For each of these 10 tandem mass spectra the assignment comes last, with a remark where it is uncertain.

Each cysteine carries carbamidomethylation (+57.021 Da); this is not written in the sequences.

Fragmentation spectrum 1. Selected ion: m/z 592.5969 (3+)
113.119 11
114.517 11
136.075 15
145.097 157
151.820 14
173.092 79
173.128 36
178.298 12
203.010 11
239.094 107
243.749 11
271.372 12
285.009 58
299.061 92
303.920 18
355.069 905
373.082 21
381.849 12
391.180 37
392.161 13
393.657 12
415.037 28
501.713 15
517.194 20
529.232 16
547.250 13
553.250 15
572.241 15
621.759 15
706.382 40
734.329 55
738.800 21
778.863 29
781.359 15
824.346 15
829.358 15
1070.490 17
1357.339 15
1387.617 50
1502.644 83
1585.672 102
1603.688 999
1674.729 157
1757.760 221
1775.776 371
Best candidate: unidentified
Measured neutral mass: 1774.769 Da

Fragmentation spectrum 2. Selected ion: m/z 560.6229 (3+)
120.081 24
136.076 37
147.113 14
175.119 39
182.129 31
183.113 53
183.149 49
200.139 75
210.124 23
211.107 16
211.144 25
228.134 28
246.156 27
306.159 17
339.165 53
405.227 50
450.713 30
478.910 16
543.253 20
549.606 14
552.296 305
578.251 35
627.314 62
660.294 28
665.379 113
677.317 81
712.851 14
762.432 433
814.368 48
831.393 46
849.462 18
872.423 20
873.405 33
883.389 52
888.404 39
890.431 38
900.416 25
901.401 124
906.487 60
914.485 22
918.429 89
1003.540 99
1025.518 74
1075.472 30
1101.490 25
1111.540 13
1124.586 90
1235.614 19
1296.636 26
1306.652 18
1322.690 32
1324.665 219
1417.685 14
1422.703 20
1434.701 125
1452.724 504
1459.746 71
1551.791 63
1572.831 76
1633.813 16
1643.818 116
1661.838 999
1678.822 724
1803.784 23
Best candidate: QVQAEVPGSPIFVMR, carrying a sodium ion in place of a proton (+21.982 Da) at an undetermined site (prob. 90%)
Measured neutral mass: 1678.847 Da
Peak assignments: y13 = 1452.72; y6 = 762.43; y4 = 552.30; y12 = 1324.67; b9-NH3 = 901.40; y5 = 665.38; y9 = 1003.54; b9 = 918.43; b6 = 677.32; a2 = 200.14; y14 = 1551.79; y11++ = 627.31; y8 = 906.49; b3-NH3 = 339.17; y3 = 405.23; internal PI-CO = 183.15; b8-NH3 = 814.37; b8 = 831.39; y1 = 175.12; a9 = 890.43; b5 = 578.25; b2 = 228.13; b6-NH3 = 660.29; internal PI = 211.14; b9-H2O = 900.42; F immonium = 120.08; b2-H2O = 210.12; y11-H2O = 1235.61; y7 = 849.46; y12-H2O = 1306.65; y2 = 306.16; b2-NH3 = 211.11; b11-NH3 = 1111.54

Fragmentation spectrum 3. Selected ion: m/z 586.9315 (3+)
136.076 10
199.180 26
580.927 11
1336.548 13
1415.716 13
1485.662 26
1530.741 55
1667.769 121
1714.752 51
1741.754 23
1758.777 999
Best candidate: LCHLLGMNVMEFTR with a calcium ion in place of two protons (+37.947 Da); the site is not settled (prob. 40%); else none of these (prob. 60%)
Measured neutral mass: 1757.773 Da
Peak assignments: p = 1758.78; y12 = 1485.66; b11 = 1336.55; p-H2O+++ = 580.93

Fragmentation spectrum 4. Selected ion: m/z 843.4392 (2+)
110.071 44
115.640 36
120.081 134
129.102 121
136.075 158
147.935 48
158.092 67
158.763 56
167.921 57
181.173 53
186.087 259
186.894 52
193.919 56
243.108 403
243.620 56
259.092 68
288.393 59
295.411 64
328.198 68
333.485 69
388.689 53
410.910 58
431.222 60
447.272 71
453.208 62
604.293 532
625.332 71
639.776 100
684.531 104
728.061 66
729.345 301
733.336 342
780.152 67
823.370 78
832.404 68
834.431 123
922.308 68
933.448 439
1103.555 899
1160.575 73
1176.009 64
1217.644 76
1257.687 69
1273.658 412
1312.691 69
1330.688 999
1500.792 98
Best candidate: no confident match
Measured neutral mass: 1684.864 Da

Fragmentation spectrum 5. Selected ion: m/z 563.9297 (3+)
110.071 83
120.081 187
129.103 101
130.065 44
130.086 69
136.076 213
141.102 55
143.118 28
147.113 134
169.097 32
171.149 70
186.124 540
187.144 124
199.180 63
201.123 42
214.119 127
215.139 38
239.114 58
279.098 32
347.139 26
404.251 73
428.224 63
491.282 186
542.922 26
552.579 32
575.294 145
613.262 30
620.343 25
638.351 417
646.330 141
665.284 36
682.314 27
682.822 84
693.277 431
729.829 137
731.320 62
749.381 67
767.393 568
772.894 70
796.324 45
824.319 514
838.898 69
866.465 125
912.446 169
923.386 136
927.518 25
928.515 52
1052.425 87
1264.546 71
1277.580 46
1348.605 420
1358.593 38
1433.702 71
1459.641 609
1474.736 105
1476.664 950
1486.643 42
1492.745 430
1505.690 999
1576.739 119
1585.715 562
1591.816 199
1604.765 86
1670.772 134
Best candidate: NVQAEEMVEFSSGLK plus a sodium ion in place of a proton (+21.982 Da), site not determined (prob. 90%)
Measured neutral mass: 1688.767 Da
Peak assignments: y13 = 1476.66; y13-NH3 = 1459.64; y7 = 767.39; a2 = 186.12; b7 = 824.32; b6 = 693.28; y12 = 1348.61; y6 = 638.35; F immonium = 120.08; y5 = 491.28; y13-H2O++ = 729.83; b8 = 923.39; y1 = 147.11; b2 = 214.12; y8 = 866.47; y1-H2O = 129.10; b9 = 1052.43; y4 = 404.25; y1-NH3 = 130.09; y7-H2O = 749.38; y11 = 1277.58; a7 = 796.32; a6 = 665.28; y6-H2O = 620.34

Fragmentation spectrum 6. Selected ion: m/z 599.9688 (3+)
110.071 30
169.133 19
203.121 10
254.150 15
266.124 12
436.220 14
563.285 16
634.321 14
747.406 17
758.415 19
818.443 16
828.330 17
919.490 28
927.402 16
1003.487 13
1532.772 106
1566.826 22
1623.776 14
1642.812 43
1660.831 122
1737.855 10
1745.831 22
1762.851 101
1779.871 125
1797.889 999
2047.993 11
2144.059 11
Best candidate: HQGLPQEVLNENLLR with a calcium ion in place of two protons (+37.947 Da); the site is not settled (prob. 40%); else none of these (prob. 60%)
Measured neutral mass: 1796.885 Da
Peak assignments: p = 1797.89; y14 = 1660.83; y13 = 1532.77; y14-H2O = 1642.81; H immonium = 110.07; y6 = 758.42; b7 = 828.33; b8 = 927.40; b14 = 1623.78; b2 = 266.12

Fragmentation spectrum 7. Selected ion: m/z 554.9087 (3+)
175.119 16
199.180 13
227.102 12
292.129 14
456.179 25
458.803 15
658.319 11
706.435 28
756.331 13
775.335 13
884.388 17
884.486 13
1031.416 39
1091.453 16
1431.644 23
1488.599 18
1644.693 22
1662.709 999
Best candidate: no reliable match
Measured neutral mass: 1661.704 Da

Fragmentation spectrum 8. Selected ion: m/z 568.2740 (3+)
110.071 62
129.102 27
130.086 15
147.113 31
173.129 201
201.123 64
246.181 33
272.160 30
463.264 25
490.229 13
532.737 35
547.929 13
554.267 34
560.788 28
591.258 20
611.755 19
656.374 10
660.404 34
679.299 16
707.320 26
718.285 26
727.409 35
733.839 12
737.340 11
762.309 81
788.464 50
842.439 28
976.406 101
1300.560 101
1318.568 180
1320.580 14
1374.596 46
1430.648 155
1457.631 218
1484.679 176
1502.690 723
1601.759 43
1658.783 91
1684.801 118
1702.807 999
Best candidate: TVAIHSDVDASSVHVK with a calcium ion in place of two protons (+37.947 Da); the site is not settled (prob. 90%)
Measured neutral mass: 1701.800 Da
Peak assignments: p = 1702.81; y14 = 1502.69; b14 = 1457.63; a2 = 173.13; y12 = 1318.57; y14-H2O = 1484.68; y12-H2O = 1300.56; b9 = 976.41; b7 = 762.31; b2 = 201.12; H immonium = 110.07; y15 = 1601.76; y7 = 727.41; y2 = 246.18; y1 = 147.11; b3 = 272.16; y8 = 842.44; y1-H2O = 129.10; y13-H2O++ = 707.32; y11++ = 591.26; y1-NH3 = 130.09; b13 = 1320.58; y6 = 656.37

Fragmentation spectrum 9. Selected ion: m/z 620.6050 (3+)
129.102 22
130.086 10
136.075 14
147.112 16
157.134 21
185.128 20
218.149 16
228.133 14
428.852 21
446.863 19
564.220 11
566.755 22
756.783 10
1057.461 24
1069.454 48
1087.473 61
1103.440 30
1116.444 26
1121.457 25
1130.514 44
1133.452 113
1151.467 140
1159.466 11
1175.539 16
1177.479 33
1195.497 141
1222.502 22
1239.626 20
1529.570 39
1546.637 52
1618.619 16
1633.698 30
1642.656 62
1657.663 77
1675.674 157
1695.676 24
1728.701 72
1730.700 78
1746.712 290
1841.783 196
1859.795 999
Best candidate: IAECSSQLAEEEEKAK + a calcium ion in place of two protons (+37.947 Da) (site open) (prob. 40%); else none of these (prob. 60%)
Measured neutral mass: 1858.793 Da
Peak assignments: p = 1859.80; y15 = 1746.71; y14 = 1675.67; y14-H2O = 1657.66; y15-H2O = 1728.70; b14 = 1642.66; y13 = 1546.64; b15-H2O = 1695.68; y1-H2O = 129.10; a2 = 157.13; b2 = 185.13; y2 = 218.15; y1 = 147.11; y1-NH3 = 130.09

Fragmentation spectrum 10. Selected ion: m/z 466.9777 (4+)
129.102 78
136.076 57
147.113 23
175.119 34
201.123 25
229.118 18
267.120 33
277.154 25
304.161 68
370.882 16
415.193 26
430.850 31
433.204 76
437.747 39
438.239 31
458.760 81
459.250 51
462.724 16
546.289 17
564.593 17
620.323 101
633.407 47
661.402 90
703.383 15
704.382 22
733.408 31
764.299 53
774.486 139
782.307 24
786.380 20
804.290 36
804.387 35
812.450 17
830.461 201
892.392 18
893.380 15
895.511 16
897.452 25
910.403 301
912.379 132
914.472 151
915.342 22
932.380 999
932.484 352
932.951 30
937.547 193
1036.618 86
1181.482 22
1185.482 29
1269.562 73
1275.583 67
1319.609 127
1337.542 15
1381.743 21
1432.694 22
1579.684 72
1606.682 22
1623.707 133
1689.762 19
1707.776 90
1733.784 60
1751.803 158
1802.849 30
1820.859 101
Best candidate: LKNKHEAMITDLEER and a calcium ion in place of two protons (+37.947 Da), position not fixed by the fragments (prob. 40%); else none of these (prob. 60%)
Measured neutral mass: 1863.882 Da
Peak assignments: y14 = 1751.80; y13 = 1623.71; b11 = 1319.61; y3 = 433.20; y2 = 304.16; y14-H2O = 1733.78; y1 = 175.12; p++ = 932.95; y3-H2O = 415.19; y13-NH3 = 1606.68; b12 = 1432.69; y4 = 546.29; p-NH3++++ = 462.72

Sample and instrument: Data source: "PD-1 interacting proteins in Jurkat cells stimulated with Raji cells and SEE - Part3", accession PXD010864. Origin (species): Homo sapiens. The protease used was trypsin. The peptides were measured on Orbitrap Fusion Lumos. Fragment m/z values are singly charged equivalents where a charge could be assigned, and as recorded otherwise.